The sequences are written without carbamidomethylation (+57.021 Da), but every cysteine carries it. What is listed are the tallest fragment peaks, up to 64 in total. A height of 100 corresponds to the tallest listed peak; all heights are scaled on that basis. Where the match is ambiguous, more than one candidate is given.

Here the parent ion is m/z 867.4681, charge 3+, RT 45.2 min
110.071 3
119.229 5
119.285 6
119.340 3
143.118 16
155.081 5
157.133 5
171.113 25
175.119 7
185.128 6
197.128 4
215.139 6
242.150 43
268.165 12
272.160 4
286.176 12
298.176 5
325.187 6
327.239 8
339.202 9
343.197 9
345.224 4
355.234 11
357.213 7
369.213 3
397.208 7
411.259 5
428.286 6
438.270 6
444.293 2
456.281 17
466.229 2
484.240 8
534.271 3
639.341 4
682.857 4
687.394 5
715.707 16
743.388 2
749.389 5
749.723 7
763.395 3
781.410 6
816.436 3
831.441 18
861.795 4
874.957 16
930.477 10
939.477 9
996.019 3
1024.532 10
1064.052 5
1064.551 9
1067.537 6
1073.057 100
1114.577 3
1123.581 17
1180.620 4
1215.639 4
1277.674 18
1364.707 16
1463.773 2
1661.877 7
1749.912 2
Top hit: AVALTPGLESPTVSPLHNEGWVAVR (confident, 99%)
Chemical formula: C117H186N32O35; Mass error: +2.5 ppm; Bond coverage: 20 of 24; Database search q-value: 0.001; Protein's organism: Streptomyces albidoflavus; Measured neutral mass: 2599.382 Da; Specificity: one end was not made by the enzyme
Assigned peaks: 1073.057 is y20^2+; 242.150 is b3; 171.113 is b2; 831.441 is y15^2+; 1277.674 is y11; 1123.581 is y21^2+; 456.281 is b5; 143.118 is a2; 1364.707 is y12; 874.957 is y16^2+; 268.165 is int PGL; 286.176 is int ALT; 355.234 is b4; 1024.532 is y19^2+; 930.477 is y8; 1064.551 is y20-17^2+; 939.477 is y17^2+; 327.239 is a4; 484.240 is int PGLES; 1661.877 is y15; 397.208 is int PGLE; 175.119 is y1; 185.128 is int AL; 215.139 is int LT; 438.270 is b5-18; 428.286 is a5; 1067.537 is y9; 155.081 is int PG; 687.394 is y6; 1064.052 is y20-18^2+; 298.176 is int PTV; 157.133 is int AL-28; 1180.620 is y10; 861.795 is precursor-17^3+; 682.857 is y12^2+; 1215.639 is y23^2+; 197.128 is int LT-18; 639.341 is y11^2+; 345.224 is y3; 996.019 is y18^2+; 534.271 is y9^2+; 369.213 is int LTPG; 110.071 is imm H; 816.436 is y7; 1114.577 is y21-18^2+; 444.293 is y4; 1463.773 is y13

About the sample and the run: The peptides result from digestion with trypsin. Data were collected with HCD fragmentation on Orbitrap Exploris 480.